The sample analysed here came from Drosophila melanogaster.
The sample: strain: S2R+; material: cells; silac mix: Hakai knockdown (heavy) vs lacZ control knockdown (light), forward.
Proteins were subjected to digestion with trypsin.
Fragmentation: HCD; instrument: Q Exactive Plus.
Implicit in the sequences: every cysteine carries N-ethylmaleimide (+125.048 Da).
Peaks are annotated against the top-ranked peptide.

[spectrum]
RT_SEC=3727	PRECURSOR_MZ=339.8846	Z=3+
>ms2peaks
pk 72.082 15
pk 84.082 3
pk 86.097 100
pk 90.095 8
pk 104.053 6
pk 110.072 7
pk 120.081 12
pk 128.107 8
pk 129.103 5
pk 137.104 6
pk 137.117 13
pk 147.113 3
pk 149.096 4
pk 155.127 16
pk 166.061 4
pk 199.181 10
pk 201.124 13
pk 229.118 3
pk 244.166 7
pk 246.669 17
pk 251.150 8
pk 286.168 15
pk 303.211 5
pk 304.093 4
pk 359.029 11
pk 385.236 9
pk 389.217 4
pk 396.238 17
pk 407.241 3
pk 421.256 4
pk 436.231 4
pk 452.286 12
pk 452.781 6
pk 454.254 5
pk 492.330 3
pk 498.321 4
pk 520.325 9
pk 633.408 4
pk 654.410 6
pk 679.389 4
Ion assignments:
155.13 → y_1
286.17 → y_2
385.24 → y_3
498.32 → y_4
654.41 → y_6
396.24 → y_7 2+
452.78 → y_8 2+
421.26 → b_4
520.33 → b_5
633.41 → b_6
137.12 → y_1-H2O
199.18 → a_2
492.33 → a_5
251.15 → int IH
407.24 → int IHGV
72.08 → V immonium
86.10 → L/I immonium
104.05 → M immonium
110.07 → H immonium
Top hit: LIHGVLVMK(+8.01) 99%
PTMs: a heavy SILAC label on K9
Elemental formula: C41[13C]6H84N10[15N]2O10S
Error: +2.3 ppm
Backbone bonds with an ion: 8 of 8
Source protein: Integrator complex subunit 11 (IntS11, Q9VAH9)
Residues whose order the peaks leave open: none